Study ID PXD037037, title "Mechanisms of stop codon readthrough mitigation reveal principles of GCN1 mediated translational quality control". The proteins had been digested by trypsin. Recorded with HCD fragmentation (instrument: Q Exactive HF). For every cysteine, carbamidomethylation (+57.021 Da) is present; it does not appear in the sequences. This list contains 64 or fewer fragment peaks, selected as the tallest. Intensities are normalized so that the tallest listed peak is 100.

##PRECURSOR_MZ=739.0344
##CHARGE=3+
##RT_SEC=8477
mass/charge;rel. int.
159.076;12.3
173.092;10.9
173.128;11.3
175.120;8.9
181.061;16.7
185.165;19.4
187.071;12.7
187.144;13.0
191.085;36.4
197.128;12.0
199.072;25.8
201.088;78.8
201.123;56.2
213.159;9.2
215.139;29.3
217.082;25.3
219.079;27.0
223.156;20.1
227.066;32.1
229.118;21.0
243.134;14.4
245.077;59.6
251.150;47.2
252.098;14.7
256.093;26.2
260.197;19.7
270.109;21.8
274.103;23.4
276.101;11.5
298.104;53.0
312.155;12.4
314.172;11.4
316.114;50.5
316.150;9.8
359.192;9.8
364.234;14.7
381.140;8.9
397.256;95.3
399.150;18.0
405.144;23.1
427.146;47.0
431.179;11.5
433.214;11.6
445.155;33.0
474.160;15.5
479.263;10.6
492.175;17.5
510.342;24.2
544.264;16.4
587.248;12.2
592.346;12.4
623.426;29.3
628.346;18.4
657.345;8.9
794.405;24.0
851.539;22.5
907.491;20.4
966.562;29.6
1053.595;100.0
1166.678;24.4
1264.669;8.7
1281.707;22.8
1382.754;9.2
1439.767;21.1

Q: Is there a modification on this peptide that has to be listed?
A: None to report.

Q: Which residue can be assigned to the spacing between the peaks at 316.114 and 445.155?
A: gap=129.041; residue=glutamate (E); residue mass=129.043

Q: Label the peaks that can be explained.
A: y2 +IK at 260.20; y3 +H at 397.26; y4 +I at 510.34; y5 +L at 623.43; y7 +ID at 851.54; y8 +D at 966.56; y9 +S at 1053.60; y10 +I at 1166.68; y11 +D at 1281.71; y12 +T at 1382.75; y13 +G at 1439.77; b2 +ED at 245.08; b3 +A at 316.11; b4 +E at 445.16; y11-NH3 at 1264.67; b2-H2O at 227.07; b3-H2O at 298.10; b4-H2O at 427.15; a2 at 217.08; internal-GT at 159.08; internal-AE-CO at 173.09; internal-IS-CO at 173.13; internal-DA at 187.07; internal-SM-CO at 191.09; internal-AE at 201.09; internal-IS at 201.12; internal-EI-CO at 215.14; internal-SM at 219.08; internal-IH-CO at 223.16; internal-DI at 229.12; internal-EI at 243.13; internal-IH at 251.15; internal-GTD-H2O at 256.09; internal-GTD at 274.10; internal-SMG at 276.10; internal-AEI at 314.17; internal-DIS at 316.15; internal-LIH at 364.23; internal-MGTD at 405.14; internal-DISD at 431.18; internal-DLIH at 479.26

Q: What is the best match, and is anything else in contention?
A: EDAEISMGTDISDIDLIHIK
Reliability: 99%

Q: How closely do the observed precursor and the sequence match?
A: +4.0 ppm, based on a calculated m/z of 739.0315.